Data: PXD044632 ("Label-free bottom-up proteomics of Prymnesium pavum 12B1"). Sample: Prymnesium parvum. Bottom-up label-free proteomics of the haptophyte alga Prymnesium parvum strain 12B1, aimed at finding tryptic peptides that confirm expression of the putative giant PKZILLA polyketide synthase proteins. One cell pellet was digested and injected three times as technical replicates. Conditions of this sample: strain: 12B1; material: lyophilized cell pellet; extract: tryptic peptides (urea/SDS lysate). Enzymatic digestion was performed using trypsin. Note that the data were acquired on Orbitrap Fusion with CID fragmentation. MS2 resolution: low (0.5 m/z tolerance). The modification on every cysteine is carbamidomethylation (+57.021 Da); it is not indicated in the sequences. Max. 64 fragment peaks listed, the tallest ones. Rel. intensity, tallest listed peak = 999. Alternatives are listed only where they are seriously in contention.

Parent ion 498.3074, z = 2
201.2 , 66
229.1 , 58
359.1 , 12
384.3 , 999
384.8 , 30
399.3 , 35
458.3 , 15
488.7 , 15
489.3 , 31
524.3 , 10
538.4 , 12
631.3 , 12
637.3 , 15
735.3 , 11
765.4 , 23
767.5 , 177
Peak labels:
ion	m/z
a2	201.2
b2	229.1
y7^2	384.3
parent-H2O^2	489.3
b5	538.4
y7	767.5
First choice: DIPVLPITK
Reliability: 0.90
PTMs: none
Error: -6.1 ppm
Intensity explained: 88%
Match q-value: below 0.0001
From protein: Uncharacterized protein (AB1Y20_019981, A0AB34JTT7)
Residues: 440-448
Taxon: Prymnesium parvum
Measured neutral mass: 994.600 Da
Order not shown by the fragments: D1-I2, P3-L5, P6-K9